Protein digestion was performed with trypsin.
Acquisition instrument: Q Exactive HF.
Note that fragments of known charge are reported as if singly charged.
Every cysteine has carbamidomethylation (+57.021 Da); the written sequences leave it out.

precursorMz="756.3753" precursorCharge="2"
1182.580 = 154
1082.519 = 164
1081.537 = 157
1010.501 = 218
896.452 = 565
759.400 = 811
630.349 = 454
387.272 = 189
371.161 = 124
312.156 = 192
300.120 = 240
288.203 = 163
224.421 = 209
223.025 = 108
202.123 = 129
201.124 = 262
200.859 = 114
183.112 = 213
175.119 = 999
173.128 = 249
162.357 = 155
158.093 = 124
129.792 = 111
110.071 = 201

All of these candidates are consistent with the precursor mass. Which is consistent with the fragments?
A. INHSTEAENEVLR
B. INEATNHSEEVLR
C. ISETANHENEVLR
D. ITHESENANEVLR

C, peptide ISETANHENEVLR.

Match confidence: very high, 99%
Labelled peaks:
  110.071 imm. H
  158.093 y1-NH3+
  173.128 a2+
  175.119 y1+
  183.112 b2-H2O+
  201.124 b2+
  288.203 y2+
  312.156 b3-H2O+
  387.272 y3+
  630.349 y5+
  759.400 y6+
  896.452 y7+
  1010.501 y8+
  1081.537 y9+
  1182.580 y10+